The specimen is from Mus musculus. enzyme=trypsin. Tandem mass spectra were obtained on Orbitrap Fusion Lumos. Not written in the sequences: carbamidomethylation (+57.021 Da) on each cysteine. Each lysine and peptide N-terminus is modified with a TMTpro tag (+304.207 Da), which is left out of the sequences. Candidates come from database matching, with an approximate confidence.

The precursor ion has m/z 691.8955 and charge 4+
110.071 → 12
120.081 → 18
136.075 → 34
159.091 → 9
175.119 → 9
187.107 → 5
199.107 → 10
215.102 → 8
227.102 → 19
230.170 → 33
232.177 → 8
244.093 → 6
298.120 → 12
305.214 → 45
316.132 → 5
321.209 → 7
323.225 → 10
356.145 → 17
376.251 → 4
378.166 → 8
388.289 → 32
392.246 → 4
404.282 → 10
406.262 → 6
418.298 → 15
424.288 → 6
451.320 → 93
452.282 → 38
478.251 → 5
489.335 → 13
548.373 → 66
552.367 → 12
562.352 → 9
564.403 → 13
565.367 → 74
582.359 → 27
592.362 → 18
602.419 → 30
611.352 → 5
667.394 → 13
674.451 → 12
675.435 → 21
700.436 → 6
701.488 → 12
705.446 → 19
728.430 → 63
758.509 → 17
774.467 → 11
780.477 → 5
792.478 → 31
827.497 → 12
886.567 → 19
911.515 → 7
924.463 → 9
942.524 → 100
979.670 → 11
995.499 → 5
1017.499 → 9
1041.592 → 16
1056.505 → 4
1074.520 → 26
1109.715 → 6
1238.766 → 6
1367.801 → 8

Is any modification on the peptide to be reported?
No, there is none to report.

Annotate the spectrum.
y1 +K (451.320) | y2 +P (548.373) | y4 +EK (1109.715) | y5 +E (1238.766) | y6 +E (1367.801) | b1 +F (452.282) | b2 +I (565.367) | b3 +Y (728.430) | b4 +V (827.497) | b5 +D (942.524) | b6 +V (1041.592) | a1 (424.288) | a3 (700.436) | internal-VD-CO (187.107) | internal-VD (215.102) | internal-NE (244.093) | internal-YVD (378.166) | internal-EK (562.352) | Imm-F (120.081) | Imm-Y (136.075) | intact tag (305.214)

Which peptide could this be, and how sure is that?
FIYVDVLNEEEEKPK (confidence 0.99)